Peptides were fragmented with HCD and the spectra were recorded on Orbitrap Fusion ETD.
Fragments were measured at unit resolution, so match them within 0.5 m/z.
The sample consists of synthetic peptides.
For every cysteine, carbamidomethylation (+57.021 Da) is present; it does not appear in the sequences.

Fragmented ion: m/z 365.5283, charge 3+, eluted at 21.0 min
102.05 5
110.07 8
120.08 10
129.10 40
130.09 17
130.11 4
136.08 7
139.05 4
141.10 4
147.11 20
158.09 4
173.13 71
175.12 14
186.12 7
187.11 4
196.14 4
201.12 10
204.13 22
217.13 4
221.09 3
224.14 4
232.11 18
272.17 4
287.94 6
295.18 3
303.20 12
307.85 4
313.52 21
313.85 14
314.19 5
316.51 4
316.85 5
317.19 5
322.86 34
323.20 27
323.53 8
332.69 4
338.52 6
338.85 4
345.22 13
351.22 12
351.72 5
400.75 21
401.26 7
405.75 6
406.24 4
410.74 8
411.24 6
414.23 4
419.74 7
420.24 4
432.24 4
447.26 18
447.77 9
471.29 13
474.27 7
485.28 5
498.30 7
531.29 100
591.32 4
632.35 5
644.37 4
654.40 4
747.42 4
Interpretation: EAGSVSLRM[+15.9949]K with an M+1 precursor
Assignment confidence: 0.45
Not ruled out: ERPSPGPAAGR (prob. 0.10); something unlisted (prob. 0.45)
Measured neutral mass: 1093.563 Da (M+1 peak)
Marked peaks (top candidate):
102.05,a1
129.10,y1-18
147.11,y1
173.13,a2
201.12,b2
313.85,b7-18^2
322.86,b7^2
345.22,b4
400.75,b8^2
447.26,y8^2
531.29,b6
644.37,b7